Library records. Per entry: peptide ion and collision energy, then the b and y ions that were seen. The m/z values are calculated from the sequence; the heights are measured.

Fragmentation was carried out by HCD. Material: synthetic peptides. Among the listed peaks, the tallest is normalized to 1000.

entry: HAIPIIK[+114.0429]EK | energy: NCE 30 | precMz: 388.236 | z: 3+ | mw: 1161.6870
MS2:
147.113;50 y1
209.103;350 b2
210.124;20 b4^2
276.155;130 y2
316.192;20 y4^2
322.187;1000 b3
419.240;310 b4
518.293;710 y3
532.324;320 b5
631.377;520 y4
645.408;20 b6
744.461;30 y5

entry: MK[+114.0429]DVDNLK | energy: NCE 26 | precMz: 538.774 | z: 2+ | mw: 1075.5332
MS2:
147.113;190 y1
260.197;70 y2
374.186;210 b2
374.240;100 y3
473.254;370 y7^2
588.335;150 y5
703.362;1000 y6
817.351;90 b6
930.435;100 b7
945.500;240 y7

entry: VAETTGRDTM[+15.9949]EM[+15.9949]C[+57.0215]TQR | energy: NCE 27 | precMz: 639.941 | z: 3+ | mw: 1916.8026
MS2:
171.113;330 b2
175.119;20 y1
300.155;70 b3
356.149;10 y5^2
401.203;20 b4
404.225;20 y3
564.256;50 y4
680.276;10 y10^2
708.787;190 y11^2
711.291;30 y5
759.311;320 y12^2
809.835;600 y13^2
830.400;10 b8
840.334;30 y6
874.356;1000 y14^2
909.874;570 y15^2

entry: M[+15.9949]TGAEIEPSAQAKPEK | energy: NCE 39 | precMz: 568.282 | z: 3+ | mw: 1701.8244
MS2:
147.113;200 y1
249.090;580 b2
276.155;90 y2
306.112;120 b3
350.703;20 y6^2
373.208;1000 y3
377.149;200 b4
386.222;50 y7^2
429.738;70 y8^2
478.264;600 y9^2
501.303;280 y4
506.192;400 b5
542.785;20 y10^2
572.340;300 y5
619.276;100 b6
700.399;160 y6
748.318;50 b7
771.436;220 y7
858.468;290 y8
955.521;590 y9
1084.563;90 y10
1197.647;30 y11

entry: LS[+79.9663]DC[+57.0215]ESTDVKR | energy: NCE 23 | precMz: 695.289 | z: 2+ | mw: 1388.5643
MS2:
175.119;440 y1
303.214;190 y2
396.117;140 b3
402.282;590 y3
497.735;840 y8^2
517.309;150 y4
555.248;1000 y9^2
618.357;180 y5
638.747;290 y10^2
705.389;590 y6
834.432;340 y7
988.297;120 b8
994.462;280 y8

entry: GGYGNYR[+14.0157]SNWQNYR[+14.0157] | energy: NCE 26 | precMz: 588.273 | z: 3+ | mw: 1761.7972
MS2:
115.050;20 b2
189.135;10 y1
278.114;30 b3
335.135;30 b4
352.198;20 y2
390.693;30 y5^2
466.241;100 y3
576.289;80 y8^2
585.260;10 b10^2
594.299;120 y4
657.821;150 y9^2
714.842;230 y10^2
743.353;1000 y11^2
780.379;50 y5
824.884;140 y12^2
869.390;10 b8
981.454;10 y7
983.433;30 b9

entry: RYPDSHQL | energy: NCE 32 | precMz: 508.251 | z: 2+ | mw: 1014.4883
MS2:
132.102;40 y1
260.160;140 y2
320.172;70 b2
378.675;390 b6^2
397.219;40 y3
442.704;770 b7^2
484.251;130 y4
532.251;840 b4
619.283;680 b5
696.331;60 y6
756.342;1000 b6
859.394;20 y7

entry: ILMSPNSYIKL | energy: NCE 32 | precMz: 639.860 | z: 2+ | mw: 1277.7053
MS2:
132.102;40 y1
227.175;770 b2
260.197;230 y2
358.216;40 b3
373.281;40 y3
417.740;170 y7^2
461.256;40 y8^2
536.344;50 y4
623.376;60 y5
737.419;40 y6
834.472;520 y7
906.439;30 b8
921.504;560 y8
1052.544;1000 y9
1147.618;20 b10
1165.629;210 y10

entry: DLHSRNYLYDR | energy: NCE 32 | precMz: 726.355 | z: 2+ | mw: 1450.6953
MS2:
175.119;770 y1
290.146;30 y2
362.180;20 b6^2
366.177;140 b3
443.712;70 b7^2
453.209;80 y3
500.254;70 y7^2
543.770;40 y8^2
566.293;40 y4
581.786;20 b9^2
609.310;40 b5
612.299;90 y9^2
639.299;40 b10^2
668.841;1000 y10^2
723.353;30 b6
729.357;40 y5
843.400;80 y6
886.417;40 b7
999.501;70 y7
1162.564;80 b9
1277.591;300 b10

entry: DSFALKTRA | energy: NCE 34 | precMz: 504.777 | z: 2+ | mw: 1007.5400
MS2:
203.066;260 b2
238.153;30 y4^2
246.156;70 y2
294.695;170 y5^2
330.214;440 y6^2
347.204;440 y3
350.135;380 b3
403.748;700 y7^2
421.172;320 b4
447.264;400 y8^2
460.253;90 b8^2
475.299;950 y4
534.256;20 b5
588.383;1000 y5
659.420;920 y6
806.488;220 y7
893.520;10 y8

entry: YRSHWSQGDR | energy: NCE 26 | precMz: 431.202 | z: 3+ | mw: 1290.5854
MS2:
175.119;133 y1
272.635;111 b4^2
347.167;200 y3
365.675;267 b5^2
374.672;89 y6^2
409.191;156 b6^2
473.220;44 b7^2
475.226;333 y4
544.263;1000 b4
559.244;67 b9^2
562.258;889 y5
730.342;44 b5
748.337;156 y6

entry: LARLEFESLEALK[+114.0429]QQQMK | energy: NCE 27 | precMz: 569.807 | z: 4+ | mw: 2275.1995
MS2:
147.113;470 y1
185.128;250 b2
278.153;230 y2
292.182;150 b5^2
341.230;60 b3
365.716;130 b6^2
406.212;190 y3
430.237;360 b7^2
452.737;320 y6^2
454.314;50 b4
473.753;170 b8^2
509.279;330 y7^2
534.270;320 y4
544.798;510 y8^2
565.291;240 y13^3
583.356;1000 b5
594.817;150 b10^2
609.319;630 y9^2
630.335;90 b11^2
662.329;770 y5
665.861;360 y10^2
698.033;110 y16^3
709.377;930 y11^2
721.712;390 y17^3
730.425;800 b6
773.898;180 y12^2
847.433;130 y13^2
859.467;510 b7
904.467;590 y6
946.499;460 b8
1017.551;210 y7
1059.583;90 b9
1088.588;210 y8
1217.631;110 y9

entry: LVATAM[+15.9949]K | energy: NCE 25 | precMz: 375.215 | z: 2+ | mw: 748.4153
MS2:
147.113;50 y1
213.160;300 b2
284.197;30 b3
294.148;70 y2
318.673;20 y6^2
365.185;70 y3
466.233;110 y4
537.270;1000 y5
636.339;190 y6

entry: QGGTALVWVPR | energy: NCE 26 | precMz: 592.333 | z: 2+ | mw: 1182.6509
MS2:
186.087;100 b2
243.109;33 b3
272.172;500 y2
344.156;67 b4
371.240;367 y3
415.194;33 b5
528.278;67 b6
557.319;1000 y4
627.346;67 b7
656.388;900 y5
769.472;533 y6
840.509;333 y7
912.494;33 b9
941.557;100 y8
998.578;200 y9
1055.600;133 y10